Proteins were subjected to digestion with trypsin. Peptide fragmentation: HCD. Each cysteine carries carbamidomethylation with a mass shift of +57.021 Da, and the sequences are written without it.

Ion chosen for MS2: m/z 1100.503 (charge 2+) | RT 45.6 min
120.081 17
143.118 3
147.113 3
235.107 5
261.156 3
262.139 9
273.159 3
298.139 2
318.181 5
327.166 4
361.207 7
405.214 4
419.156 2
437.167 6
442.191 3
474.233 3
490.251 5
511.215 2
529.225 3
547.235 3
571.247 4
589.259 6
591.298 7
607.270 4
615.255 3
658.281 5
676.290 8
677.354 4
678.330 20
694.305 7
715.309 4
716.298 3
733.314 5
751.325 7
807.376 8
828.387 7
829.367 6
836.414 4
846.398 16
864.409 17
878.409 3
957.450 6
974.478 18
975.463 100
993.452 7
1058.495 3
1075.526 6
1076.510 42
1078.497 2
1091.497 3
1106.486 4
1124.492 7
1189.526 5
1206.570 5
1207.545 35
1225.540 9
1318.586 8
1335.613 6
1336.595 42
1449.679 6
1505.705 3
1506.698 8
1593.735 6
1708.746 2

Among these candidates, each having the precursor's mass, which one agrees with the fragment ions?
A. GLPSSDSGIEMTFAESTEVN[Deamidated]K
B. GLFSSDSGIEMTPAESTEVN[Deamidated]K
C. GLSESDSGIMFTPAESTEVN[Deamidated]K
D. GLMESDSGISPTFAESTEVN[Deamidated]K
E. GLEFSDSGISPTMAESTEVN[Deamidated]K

B
Compare the matched b and y ions: 8 for A, 25 for B, 15 for C, 8 for D and 10 for E.

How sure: very high
Annotated peaks:
975.463 → y9
1076.510 → y10
1336.595 → y12
1207.545 → y11
678.330 → y6
864.409 → b9
120.081 → imm. F
846.398 → b9-18
1225.540 → b12
262.139 → y2
1506.698 → y14
807.376 → y7
1318.586 → y12-18
676.290 → b7-18
1124.492 → b11
993.452 → b10
751.325 → b8
361.207 → y3
694.305 → b7
591.298 → y5
1593.735 → y15
437.167 → internal FSSD
957.450 → y9-18
1449.679 → y13
589.259 → b6-18
733.314 → b8-18
318.181 → b3
490.251 → y4
235.107 → internal FS
607.270 → b6
405.214 → b4
836.414 → a9
1106.486 → b11-18
147.113 → y1
1091.497 → prec-18(2+)
474.233 → b5-18
143.118 → a2
1058.495 → y10-18
878.409 → y8
1708.746 → y16
298.139 → internal PAE